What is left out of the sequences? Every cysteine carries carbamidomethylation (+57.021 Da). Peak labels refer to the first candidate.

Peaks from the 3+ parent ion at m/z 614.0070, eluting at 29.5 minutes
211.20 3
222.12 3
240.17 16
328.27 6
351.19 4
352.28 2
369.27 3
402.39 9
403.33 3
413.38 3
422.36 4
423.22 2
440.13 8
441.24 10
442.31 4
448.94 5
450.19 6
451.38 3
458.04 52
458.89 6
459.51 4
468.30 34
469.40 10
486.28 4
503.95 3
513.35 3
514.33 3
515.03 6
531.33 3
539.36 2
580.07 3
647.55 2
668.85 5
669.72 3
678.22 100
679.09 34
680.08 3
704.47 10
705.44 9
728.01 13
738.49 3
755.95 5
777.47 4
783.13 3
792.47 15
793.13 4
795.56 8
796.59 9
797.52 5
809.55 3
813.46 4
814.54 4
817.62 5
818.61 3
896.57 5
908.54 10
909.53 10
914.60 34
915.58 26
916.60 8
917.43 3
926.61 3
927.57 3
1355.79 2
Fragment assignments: b2-H2O (240.17); b3-H2O (369.27); y4 (402.39); y4 13C (403.33); y9++ (458.04); b4-H2O (468.30); b4-H2O 13C (469.40); b4 (486.28); y5-NH3 (513.35); y10++ (514.33); y13++ (678.22); y7 (704.47); b7-NH3 (796.59); b7-NH3 13C (797.52); b7 (813.46); y8 (817.62); y8 13C (818.61); b8-H2O (908.54); b8-NH3 (909.53); y9 (914.60); b8 (926.61)
Candidate: EKEVPTEIPLSSKPSAK
Probability: 0.90
Modified residues: none
Bond coverage: 6 of 16
Observed mass: 1838.999 Da
Stretches of unproven order: E1-V4, P5-E7, S11-K13, P14-K17

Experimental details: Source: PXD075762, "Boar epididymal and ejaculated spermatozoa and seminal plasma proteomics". Organism of origin: Sus scrofa domesticus. Conditions of this sample: strain: Pietrain; material: epididymal spermatozoa; health: mature fertile; fraction: gel band 14; extract: SDS extraction, SDS-PAGE in-gel tryptic digest. The peptides result from digestion with trypsin. Data were collected with CID fragmentation on LTQ Orbitrap Velos. Expect fragment mass errors of up to 0.5 m/z.